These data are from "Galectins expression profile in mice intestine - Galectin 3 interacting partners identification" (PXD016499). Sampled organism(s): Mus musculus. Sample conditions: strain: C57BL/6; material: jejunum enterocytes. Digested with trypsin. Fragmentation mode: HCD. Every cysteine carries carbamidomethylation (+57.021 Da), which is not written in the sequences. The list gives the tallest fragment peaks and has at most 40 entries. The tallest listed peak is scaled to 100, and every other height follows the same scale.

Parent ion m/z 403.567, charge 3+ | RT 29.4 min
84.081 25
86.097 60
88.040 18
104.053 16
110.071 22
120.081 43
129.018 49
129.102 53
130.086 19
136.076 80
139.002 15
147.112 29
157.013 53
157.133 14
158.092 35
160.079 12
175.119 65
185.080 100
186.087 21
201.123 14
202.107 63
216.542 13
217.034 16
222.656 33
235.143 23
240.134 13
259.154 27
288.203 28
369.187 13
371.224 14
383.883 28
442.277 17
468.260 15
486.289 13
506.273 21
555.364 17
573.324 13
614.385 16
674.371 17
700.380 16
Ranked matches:
#1 (+26)-RGEVPAELRR, doubtful
Measured neutral mass: 1207.679 Da
Marked peaks:
84.081 25 none
86.097 60 L/I immonium
88.040 18 none
104.053 16 none
110.071 22 none
120.081 43 none
129.018 49 none
129.102 53 none
130.086 19 none
136.076 80 none
139.002 15 none
147.112 29 none
157.013 53 none
157.133 14 none
158.092 35 y1-NH3
160.079 12 none
175.119 65 y1
185.080 100 none
186.087 21 none
201.123 14 none
202.107 63 none
216.542 13 none
217.034 16 none
222.656 33 y3++
235.143 23 none
240.134 13 none
259.154 27 none
288.203 28 none
369.187 13 b3
371.224 14 y6++
383.883 28 none
442.277 17 none
468.260 15 b4
486.289 13 none
506.273 21 none
555.364 17 none
573.324 13 none
614.385 16 none
674.371 17 none
700.380 16 none